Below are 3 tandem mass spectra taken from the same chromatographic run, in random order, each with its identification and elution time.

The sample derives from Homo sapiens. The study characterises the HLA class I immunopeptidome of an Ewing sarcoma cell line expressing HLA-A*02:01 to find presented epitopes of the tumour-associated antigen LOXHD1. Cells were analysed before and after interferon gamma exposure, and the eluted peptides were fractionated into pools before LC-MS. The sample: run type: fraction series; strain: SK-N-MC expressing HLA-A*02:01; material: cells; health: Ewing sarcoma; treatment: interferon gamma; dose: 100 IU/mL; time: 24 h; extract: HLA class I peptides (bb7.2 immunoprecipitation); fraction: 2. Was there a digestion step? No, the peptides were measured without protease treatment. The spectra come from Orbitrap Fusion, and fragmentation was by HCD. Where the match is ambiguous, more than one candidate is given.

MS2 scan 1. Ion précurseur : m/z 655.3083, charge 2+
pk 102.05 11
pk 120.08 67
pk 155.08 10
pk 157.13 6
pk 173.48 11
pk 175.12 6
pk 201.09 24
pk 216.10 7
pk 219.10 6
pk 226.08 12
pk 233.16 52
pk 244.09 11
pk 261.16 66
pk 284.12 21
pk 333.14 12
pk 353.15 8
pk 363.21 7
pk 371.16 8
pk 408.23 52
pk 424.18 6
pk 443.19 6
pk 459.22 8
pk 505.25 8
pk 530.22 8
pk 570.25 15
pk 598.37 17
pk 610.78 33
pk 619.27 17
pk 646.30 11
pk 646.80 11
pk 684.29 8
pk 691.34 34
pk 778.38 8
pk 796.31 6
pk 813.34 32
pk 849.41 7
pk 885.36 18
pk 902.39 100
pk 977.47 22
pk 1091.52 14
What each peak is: 219.10: y2+ | 333.14: y3+ | 619.27: y6+ | 902.39: y9+ | 261.16: b2+ | 408.23: b3+ | 691.34: b6+ | 778.38: b7+ | 849.41: b8+ | 977.47: b9+ | 1091.52: b10+ | 201.09: y2-H2O+ | 443.19: y4-H2O+ | 885.36: y9-NH3+ | 233.16: a2+ | 646.30: prec-H2O++ | 646.80: prec-NH3++ | 155.08: internal PG | 216.10: internal NE-CO | 226.08: internal NE-H2O | 244.09: internal NE | 284.12: internal PGE | 371.16: internal PGES | 570.25: internal PGESAQ | 102.05: immonium E | 120.08: immonium F
Match: FLFPGESAQNEA
ID confidence: 0.99
RT: 78.8 min

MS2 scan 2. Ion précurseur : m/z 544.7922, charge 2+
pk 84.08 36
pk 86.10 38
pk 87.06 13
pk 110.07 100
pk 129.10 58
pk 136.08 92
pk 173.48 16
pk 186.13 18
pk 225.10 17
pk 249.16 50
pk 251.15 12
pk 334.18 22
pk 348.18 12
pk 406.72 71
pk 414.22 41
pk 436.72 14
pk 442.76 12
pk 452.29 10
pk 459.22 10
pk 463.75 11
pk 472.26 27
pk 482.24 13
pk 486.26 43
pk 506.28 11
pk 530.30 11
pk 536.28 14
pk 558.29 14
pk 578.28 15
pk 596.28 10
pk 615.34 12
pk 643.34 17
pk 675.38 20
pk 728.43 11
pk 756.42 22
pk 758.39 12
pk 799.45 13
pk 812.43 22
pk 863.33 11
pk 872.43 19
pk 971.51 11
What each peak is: 675.38: y6+ | 812.43: y7+ | 406.72: y7++ | 414.22: b3+ | 758.39: b6+ | 872.43: b7+ | 436.72: b7++ | 971.51: b8+ | 486.26: b8++ | 249.16: a2+ | 536.28: prec-NH3++ | 225.10: internal HS | 251.15: internal LH | 459.22: internal SEKN | 482.24: internal HSEK | 84.08: immonium K-NH3 | 86.10: immonium L/I | 87.06: immonium N | 110.07: immonium H | 136.08: immonium Y
Match: YLHSEKNVV
ID confidence: 0.99
RT: 27.3 min

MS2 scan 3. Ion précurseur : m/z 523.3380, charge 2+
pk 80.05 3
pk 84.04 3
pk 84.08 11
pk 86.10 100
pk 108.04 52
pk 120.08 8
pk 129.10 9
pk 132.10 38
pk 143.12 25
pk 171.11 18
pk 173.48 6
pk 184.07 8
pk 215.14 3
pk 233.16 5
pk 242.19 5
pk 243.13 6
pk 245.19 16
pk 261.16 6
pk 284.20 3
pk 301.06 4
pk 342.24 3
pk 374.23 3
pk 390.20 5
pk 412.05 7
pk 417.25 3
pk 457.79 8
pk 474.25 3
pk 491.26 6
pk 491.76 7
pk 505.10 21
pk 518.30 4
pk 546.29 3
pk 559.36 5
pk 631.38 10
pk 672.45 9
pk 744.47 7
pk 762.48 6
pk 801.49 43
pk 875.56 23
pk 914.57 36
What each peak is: 132.10: y1+ | 245.19: y2+ | 374.23: y3+ | 762.48: y6+ | 875.56: y7+ | 171.11: b2+ | 284.20: b3+ | 559.36: b5+ | 672.45: b6+ | 801.49: b7+ | 914.57: b8+ | 457.79: b8++ | 744.47: y6-H2O+ | 143.12: a2+ | 215.14: internal LE-CO | 233.16: internal FL-CO | 242.19: internal IK | 243.13: internal LE | 261.16: internal FL | 390.20: internal FLE | 518.30: internal KFLE | 84.04: immonium E-H2O | 84.08: immonium K-NH3 | 86.10: immonium L/I | 120.08: immonium F
Match: AVIKFLELL
ID confidence: 0.99
RT: 104.4 min